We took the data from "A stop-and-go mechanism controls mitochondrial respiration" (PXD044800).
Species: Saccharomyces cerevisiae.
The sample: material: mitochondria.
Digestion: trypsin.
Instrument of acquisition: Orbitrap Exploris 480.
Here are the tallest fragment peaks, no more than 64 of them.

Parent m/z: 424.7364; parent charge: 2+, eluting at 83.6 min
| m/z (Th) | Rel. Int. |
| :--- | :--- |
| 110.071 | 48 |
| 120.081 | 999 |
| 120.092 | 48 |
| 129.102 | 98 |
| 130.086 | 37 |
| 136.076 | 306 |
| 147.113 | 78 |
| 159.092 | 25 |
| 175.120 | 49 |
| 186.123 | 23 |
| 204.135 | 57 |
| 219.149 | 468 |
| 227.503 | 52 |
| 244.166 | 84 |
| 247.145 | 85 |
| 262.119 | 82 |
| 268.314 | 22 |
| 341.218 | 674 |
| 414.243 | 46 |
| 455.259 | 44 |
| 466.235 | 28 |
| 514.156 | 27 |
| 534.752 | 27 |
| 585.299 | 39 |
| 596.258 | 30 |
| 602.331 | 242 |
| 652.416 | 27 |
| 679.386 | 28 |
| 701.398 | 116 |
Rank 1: FVFNPPK (99%)
Mods: none | Chemical formula: C43H61N9O9 | Calculated mass: 847.4592 Da | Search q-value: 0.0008 | Protein match: Cytochrome c1, heme protein, mitochondrial (CYT1, P07143) | Position in protein: 300-306 | Order taken from the database: none
Ion assignments: 147.11 -> y_1 +K; 244.17 -> y_2 +P; 341.22 -> y_3 +P; 455.26 -> y_4 +N; 602.33 -> y_5 +F; 701.40 -> y_6 +V; 247.15 -> b_2 +FV; 129.10 -> y_1-H2O; 130.09 -> y_1-NH3; 585.30 -> y_5-NH3; 219.15 -> a_2; 262.12 -> internal FN; 120.08 -> imm F